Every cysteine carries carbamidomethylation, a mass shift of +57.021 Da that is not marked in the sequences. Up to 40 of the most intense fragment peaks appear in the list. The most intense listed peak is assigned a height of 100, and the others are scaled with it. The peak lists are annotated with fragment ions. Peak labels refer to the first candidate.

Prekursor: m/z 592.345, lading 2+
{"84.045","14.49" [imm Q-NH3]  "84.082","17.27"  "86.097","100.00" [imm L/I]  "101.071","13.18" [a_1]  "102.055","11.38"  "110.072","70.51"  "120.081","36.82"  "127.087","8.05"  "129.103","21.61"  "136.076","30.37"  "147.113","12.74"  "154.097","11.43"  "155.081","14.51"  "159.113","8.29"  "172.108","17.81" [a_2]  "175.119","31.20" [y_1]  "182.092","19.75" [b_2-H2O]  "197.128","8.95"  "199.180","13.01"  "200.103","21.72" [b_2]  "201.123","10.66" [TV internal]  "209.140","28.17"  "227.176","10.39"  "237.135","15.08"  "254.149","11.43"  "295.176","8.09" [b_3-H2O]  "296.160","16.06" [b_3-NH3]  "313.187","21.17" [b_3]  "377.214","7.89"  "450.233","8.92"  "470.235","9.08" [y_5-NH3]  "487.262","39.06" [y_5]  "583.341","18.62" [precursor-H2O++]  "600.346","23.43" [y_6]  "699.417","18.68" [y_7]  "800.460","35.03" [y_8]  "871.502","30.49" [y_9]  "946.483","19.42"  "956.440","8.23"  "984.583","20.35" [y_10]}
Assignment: QALATVIPSGAR [firm]
PTMs: none
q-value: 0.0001
Source protein: 5'-nucleotidase (MXAN_5140, Q1D229)
Position in protein: 184-195
Protein's organism: Myxococcus xanthus
Measured neutral mass: 1182.675 Da
Residues the ladder does not order: Q1-A2, P8-A11

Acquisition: Sample origin: Myxococcus xanthus DK 1622. Sample conditions: strain: DK1622 derivative. Protein cleavage by trypsin. For these measurements the instrument was Q Exactive.